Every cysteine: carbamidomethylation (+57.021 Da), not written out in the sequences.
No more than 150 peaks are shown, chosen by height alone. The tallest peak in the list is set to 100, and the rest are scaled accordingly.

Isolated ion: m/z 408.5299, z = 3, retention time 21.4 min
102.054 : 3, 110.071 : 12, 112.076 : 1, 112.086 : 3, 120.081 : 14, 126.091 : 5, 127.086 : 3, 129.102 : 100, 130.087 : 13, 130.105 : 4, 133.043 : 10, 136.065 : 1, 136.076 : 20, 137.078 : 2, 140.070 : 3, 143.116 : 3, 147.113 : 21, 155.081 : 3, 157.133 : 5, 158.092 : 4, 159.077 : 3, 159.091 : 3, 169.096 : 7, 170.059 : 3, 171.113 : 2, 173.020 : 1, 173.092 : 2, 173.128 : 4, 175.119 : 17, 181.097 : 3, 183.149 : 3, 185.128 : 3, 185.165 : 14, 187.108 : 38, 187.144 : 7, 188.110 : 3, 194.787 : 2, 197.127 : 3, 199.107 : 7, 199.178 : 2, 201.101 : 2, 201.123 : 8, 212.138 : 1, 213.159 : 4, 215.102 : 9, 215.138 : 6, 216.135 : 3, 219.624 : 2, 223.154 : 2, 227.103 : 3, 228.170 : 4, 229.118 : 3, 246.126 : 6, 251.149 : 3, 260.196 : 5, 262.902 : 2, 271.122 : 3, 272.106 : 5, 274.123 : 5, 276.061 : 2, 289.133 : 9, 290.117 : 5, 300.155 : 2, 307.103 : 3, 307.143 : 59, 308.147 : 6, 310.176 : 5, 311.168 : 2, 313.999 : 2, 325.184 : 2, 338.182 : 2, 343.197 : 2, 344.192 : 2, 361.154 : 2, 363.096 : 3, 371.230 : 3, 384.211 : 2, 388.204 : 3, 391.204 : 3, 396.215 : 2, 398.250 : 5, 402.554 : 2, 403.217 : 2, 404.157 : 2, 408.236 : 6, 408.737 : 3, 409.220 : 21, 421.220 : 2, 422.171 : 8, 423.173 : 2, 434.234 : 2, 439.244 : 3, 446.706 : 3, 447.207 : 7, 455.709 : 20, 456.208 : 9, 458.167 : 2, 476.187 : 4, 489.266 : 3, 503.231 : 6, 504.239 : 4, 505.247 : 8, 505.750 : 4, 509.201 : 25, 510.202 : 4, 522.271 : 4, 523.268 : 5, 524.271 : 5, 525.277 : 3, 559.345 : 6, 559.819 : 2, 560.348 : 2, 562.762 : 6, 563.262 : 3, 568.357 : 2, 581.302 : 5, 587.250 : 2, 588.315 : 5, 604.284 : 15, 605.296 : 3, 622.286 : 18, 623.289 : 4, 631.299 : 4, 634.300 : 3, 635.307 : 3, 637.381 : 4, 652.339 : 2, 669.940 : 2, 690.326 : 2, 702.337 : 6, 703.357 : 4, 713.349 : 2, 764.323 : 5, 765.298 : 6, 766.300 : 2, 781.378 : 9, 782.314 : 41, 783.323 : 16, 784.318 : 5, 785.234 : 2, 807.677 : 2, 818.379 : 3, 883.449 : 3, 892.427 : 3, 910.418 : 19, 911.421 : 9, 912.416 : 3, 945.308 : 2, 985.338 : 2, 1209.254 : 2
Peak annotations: [(129.102, "y1-18"), (130.087, "y1-17"), (130.105, "y1-18 isotope"), (133.043, "imm C(cam)"), (147.113, "y1"), (187.108, "a2"), (188.110, "a2 isotope"), (215.102, "b2"), (289.133, "y2-18"), (290.117, "y2-17"), (307.143, "y2"), (308.147, "y2 isotope"), (343.197, "int. DVK"), (361.154, "int. CLS"), (363.096, "int. SDC"), (388.204, "int. VKC"), (404.157, "y3-18"), (422.171, "y3"), (423.173, "y3 isotope"), (446.706, "y7-18^2+"), (455.709, "y7^2+"), (456.208, "y7^2+ isotope"), (503.231, "int. DVKC"), (505.247, "y8^2+"), (505.750, "y8^2+ isotope"), (509.201, "y4"), (510.202, "y4 isotope"), (562.762, "y9^2+"), (563.262, "y9^2+ isotope"), (622.286, "y5"), (623.289, "y5 isotope"), (765.298, "y6-17"), (766.300, "y6-17 isotope"), (782.314, "y6"), (783.323, "y6 isotope"), (910.418, "y7"), (911.421, "y7 isotope"), (912.416, "y7 2nd isotope")]
ID: VDVKCLSDCK
Assignment confidence: 0.99
Elemental formula: C49H86N14O18S2 | Calculated monoisotopic mass: 1222.5686 Da | Error: -0.6 ppm | Intensity explained: 52% | Residues whose order the peaks leave open: none

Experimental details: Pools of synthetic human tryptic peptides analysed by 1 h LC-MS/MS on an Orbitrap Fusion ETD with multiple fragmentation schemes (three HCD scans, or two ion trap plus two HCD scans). Ion dissociation was performed by HCD. Source: synthetic peptides.